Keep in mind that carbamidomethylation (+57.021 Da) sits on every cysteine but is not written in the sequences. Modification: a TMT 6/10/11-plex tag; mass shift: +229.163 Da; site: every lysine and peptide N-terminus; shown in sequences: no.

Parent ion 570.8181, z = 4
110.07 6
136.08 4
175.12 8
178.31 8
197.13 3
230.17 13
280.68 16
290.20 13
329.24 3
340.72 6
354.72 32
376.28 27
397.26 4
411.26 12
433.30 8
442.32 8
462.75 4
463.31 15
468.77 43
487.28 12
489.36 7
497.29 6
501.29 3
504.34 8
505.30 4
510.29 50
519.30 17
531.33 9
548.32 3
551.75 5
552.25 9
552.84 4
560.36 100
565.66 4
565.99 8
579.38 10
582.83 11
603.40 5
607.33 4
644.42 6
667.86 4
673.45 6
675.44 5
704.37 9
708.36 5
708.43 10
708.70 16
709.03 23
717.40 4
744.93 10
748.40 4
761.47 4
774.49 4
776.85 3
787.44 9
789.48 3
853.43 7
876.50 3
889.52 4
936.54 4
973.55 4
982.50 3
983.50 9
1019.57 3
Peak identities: y1 at 376.28, whole tag at 230.17, b3 at 531.33, y12(2+) at 704.37, y2 at 433.30, b4 at 644.42, y5 at 748.40, y3 at 548.32
Proposed peptide: TTVITQGADPVVVAEDGK with a sodium ion in place of a proton (+21.982 Da) (unlocalised), probability 40%; or something else, probability 60%
Neutral mass: 2279.243 Da

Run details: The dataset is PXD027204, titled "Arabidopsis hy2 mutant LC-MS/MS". The analysed material came from Arabidopsis thaliana. Sample conditions: strain: Col-4; material: seedlings; genotype: wild type; medium: half-strength Murashige and Skoog, 1% sucrose, agar; fraction: 5. Peptides were generated by digestion with trypsin. These are HCD spectra acquired on Orbitrap Fusion Lumos.